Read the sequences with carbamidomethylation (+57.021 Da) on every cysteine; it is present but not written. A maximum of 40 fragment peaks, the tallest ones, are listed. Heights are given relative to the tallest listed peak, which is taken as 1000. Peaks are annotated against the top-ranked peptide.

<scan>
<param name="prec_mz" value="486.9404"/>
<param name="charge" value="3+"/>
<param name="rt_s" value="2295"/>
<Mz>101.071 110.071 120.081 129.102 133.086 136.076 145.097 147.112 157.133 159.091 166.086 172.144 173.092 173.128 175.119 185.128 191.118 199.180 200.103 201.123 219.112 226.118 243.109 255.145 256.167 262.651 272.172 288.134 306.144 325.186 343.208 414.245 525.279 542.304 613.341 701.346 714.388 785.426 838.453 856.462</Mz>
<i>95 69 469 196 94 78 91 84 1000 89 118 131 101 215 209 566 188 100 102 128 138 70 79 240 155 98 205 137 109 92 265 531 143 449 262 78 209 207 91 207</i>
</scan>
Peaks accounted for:
| m/z | ion |
|---|---|
| 175.12 | y1 |
| 272.17 | y2 |
| 343.21 | y3 |
| 414.25 | y4 |
| 542.30 | y5 |
| 613.34 | y6 |
| 714.39 | y7 |
| 785.43 | y8 |
| 856.46 | y9 |
| 185.13 | b2 |
| 256.17 | b3 |
| 255.15 | y2-NH3 |
| 525.28 | y5-NH3 |
| 838.45 | y9-H2O |
| 157.13 | a2 |
| 145.10 | int AT-CO |
| 173.09 | int AT |
| 173.13 | int SL-CO |
| 191.12 | int AF-CO |
| 200.10 | int AQ |
| 201.12 | int SL |
| 219.11 | int AF |
| 288.13 | int AFS-H2O |
| 306.14 | int AFS |
| 101.07 | imm Q |
| 120.08 | imm F |
Sequence: ALAFSLAATAQAAPR
Match confidence: confident
Mass error: +0.2 ppm
Matched intensity: 83%
Backbone bonds with an ion: 11 of 14
Protein: KH domain-containing RNA-binding protein QKI (QKI, Q96PU8)
Residues: 213-227
Species: Homo sapiens

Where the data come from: The sample under study is from Homo sapiens. Conditions of this sample: run type: fraction series; strain: MHCC97H; material: cells; health: hepatocellular carcinoma; method: Q Exactive, data-dependent LC-MS/MS. Tandem mass spectra were obtained by HCD.